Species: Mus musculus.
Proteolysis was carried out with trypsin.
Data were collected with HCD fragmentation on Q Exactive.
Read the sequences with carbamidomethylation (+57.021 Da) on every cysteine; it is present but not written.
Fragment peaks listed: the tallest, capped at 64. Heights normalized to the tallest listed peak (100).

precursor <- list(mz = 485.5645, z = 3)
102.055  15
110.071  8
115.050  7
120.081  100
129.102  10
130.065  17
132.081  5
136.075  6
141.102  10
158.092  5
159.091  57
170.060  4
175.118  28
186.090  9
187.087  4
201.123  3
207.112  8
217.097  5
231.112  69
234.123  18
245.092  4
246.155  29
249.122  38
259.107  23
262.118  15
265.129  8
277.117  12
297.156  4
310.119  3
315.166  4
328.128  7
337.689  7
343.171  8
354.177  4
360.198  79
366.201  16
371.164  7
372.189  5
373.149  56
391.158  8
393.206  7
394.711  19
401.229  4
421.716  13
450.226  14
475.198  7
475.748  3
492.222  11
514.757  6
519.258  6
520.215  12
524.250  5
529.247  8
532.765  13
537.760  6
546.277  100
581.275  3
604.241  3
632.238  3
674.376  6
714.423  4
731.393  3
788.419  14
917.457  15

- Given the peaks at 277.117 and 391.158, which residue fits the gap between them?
  A gap of 114.041 fits asparagine (N), residue mass 114.043.

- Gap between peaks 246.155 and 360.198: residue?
  The residue mass of asparagine (N) is 114.043, which matches the gap of 114.043.

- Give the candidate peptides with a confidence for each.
  EFNFEK(gg)WNAR [0.99]

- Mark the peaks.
  175.12	y1 +R
246.16	y2 +A
360.20	y3 +N
546.28	y4 +W
788.42	y5 +K(gg)
394.71	y5²⁺
917.46	y6 +E
532.77	y7²⁺ +F
277.12	b2 +EF
391.16	b3 +N
158.09	y1-NH3
343.17	y3-NH3
529.25	y4-NH3
265.13	y4-NH3²⁺
450.23	y6-H2O²⁺
524.25	y7-NH3²⁺
581.28	y8-NH3²⁺
259.11	b2-H2O
373.15	b3-H2O
520.22	b4-H2O
102.06	a1
249.12	a2
234.12	internal FN-CO
262.12	internal FN
354.18	internal EK(gg)-H2O
372.19	internal EK(gg)
519.26	internal FEK(gg)
120.08	Imm-F
159.09	Imm-W

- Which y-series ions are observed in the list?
  y1, y2, y3, y4, y5, y6 and y7.

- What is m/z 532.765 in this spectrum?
  Peak m/z 532.765 -> y7²⁺: the last 7 residues (FEKWNAR), charge 2+.